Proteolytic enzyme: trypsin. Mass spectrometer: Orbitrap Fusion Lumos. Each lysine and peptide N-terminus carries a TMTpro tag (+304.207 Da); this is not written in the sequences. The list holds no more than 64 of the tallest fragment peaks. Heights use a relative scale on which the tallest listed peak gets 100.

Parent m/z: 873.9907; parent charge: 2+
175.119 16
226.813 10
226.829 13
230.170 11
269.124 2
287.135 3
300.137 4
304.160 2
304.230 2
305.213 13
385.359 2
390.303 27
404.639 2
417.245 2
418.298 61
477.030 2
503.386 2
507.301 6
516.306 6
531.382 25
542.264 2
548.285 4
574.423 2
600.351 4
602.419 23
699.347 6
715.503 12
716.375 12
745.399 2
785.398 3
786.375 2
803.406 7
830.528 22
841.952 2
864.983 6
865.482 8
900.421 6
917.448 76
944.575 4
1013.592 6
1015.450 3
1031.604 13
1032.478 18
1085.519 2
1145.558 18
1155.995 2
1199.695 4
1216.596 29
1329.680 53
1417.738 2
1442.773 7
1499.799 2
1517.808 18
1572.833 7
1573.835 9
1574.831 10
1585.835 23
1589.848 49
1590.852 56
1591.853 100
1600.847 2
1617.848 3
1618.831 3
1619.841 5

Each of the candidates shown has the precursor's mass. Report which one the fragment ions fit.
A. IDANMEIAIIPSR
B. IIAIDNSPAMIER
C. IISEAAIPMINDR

B, that is, IIAIDNSPAMIER.

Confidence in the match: 0.99
What each peak is: y(1)+ at 175.119, y(2)-NH3+ at 287.135, int. PAM at 300.137, y(2)+ at 304.160, cleaved tag at 305.213, a(1)+ at 390.303, y(3)+ at 417.245, b(1)+ at 418.298, a(2)+ at 503.386, b(2)+ at 531.382, int. PAMIE at 542.264, y(4)+ at 548.285, a(3)+ at 574.423, b(3)+ at 602.419, y(6)-NH3+ at 699.347, b(4)+ at 715.503, y(6)+ at 716.375, y(7)-H2O+ at 785.398, y(7)-NH3+ at 786.375, y(7)+ at 803.406, b(5)+ at 830.528, p-H2O++ at 864.983, p-NH3++ at 865.482, y(8)-NH3+ at 900.421, y(8)+ at 917.448, b(6)+ at 944.575, b(7)-H2O+ at 1013.592, y(9)-NH3+ at 1015.450, b(7)+ at 1031.604, y(9)+ at 1032.478, y(10)+ at 1145.558, b(9)+ at 1199.695, y(11)+ at 1216.596, y(12)+ at 1329.680